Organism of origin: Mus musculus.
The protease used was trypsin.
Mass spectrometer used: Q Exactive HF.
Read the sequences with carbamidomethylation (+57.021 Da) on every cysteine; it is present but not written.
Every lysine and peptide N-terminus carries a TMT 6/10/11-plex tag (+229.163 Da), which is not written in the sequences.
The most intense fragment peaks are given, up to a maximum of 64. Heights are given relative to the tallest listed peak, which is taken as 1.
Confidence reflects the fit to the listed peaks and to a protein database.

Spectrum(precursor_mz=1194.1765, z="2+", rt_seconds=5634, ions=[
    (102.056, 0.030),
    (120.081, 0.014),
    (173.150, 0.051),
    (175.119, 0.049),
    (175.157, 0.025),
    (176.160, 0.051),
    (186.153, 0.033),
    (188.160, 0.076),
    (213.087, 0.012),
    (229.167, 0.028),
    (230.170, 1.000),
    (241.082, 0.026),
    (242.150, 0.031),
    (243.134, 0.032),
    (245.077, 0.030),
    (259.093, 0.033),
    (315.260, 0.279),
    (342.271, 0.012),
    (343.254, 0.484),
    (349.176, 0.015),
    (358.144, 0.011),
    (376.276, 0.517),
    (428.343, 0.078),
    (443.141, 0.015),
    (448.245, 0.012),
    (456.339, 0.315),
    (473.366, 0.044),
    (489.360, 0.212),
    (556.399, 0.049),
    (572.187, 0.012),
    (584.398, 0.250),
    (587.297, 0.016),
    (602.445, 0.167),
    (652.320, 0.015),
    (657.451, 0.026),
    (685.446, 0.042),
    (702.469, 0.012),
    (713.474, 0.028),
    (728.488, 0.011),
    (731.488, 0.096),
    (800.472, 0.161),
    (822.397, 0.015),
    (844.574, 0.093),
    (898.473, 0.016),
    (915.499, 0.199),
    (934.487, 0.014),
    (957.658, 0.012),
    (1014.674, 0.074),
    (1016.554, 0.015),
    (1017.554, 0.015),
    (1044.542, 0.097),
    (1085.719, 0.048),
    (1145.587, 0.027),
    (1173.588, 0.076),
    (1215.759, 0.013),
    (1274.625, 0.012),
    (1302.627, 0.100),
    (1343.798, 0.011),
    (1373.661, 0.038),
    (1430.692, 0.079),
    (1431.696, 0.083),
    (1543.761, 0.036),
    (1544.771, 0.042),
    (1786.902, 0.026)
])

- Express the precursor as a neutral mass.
  2386.338 Da, i.e. (m/z − 1.00728) × 2.

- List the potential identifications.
  - LLQTDDEEEAGLLELLK, 0.99

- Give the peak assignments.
  376.276 = y1; 489.360 = y2; 602.445 = y3; 731.488 = y4; 844.574 = y5; 957.658 = y6; 1014.674 = y7; 1085.719 = y8; 1343.798 = y10; 343.254 = b1; 456.339 = b2; 584.398 = b3; 685.446 = b4; 800.472 = b5; 915.499 = b6; 1044.542 = b7; 1173.588 = b8; 1302.627 = b9; 1373.661 = b10; 1430.692 = b11; 1543.761 = b12; 713.474 = y4-H2O; 1786.902 = y14-NH3; 898.473 = b6-NH3; 315.260 = a1; 428.343 = a2; 556.399 = a3; 657.451 = a4; 1016.554 = a7; 1145.587 = a8; 1274.625 = a9; 241.082 = int(EE-H2O); 242.150 = int(LQ); 243.134 = int(LE); 245.077 = int(DE); 259.093 = int(EE); 102.056 = immonium E; 230.170 = whole tag; 1017.554 = a7 13C; 1431.696 = b11 13C; 1544.771 = b12 13C